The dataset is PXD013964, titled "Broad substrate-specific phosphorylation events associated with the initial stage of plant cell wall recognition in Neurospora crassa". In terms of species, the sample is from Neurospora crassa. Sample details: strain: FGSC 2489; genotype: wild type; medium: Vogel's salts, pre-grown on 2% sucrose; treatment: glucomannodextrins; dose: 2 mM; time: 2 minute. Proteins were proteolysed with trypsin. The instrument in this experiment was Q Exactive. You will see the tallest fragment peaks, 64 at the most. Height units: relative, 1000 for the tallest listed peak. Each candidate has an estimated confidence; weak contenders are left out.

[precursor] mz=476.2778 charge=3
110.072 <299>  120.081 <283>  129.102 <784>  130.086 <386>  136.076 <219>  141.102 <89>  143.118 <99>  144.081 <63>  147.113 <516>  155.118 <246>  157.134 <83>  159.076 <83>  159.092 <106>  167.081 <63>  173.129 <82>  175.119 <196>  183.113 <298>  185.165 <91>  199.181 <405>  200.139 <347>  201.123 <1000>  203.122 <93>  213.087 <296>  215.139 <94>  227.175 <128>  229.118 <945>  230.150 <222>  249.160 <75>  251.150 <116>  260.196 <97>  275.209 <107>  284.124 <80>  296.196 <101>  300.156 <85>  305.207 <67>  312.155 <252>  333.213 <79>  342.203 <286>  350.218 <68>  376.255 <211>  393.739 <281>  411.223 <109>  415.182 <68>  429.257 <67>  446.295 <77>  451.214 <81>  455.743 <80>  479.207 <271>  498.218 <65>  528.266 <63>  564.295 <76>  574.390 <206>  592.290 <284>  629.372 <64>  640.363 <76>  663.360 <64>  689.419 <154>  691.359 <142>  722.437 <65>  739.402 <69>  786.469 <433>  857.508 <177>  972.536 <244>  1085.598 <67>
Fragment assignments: y1-H2O = 129.102 | y1-NH3 = 130.086 | y1 = 147.113 | int LL-CO = 199.181 | a2 = 201.123 | int PD = 213.087 | int LL = 227.175 | b2 = 229.118 | int TK = 230.150 | y2 = 275.209 | int DAP = 284.124 | int LDA = 300.156 | int PDV = 312.155 | b3 = 342.203 | y3 = 376.255 | y7++ = 393.739 | int PDVV = 411.223 | y8++ = 429.257 | y5 = 574.390 | int PDVVTK = 640.363 | y6 = 689.419 | y7 = 786.469 | y8 = 857.508 | y9 = 972.536
Possible sequences:
* IDLLDAPDVVTKK	99%
Modified residues: none; Error: +2.6 ppm; Explained intensity: 60%; Bonds covered: 10 of 12; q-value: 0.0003; Taxon: Neurospora crassa; Order not fixed by the main ion series: I1-D2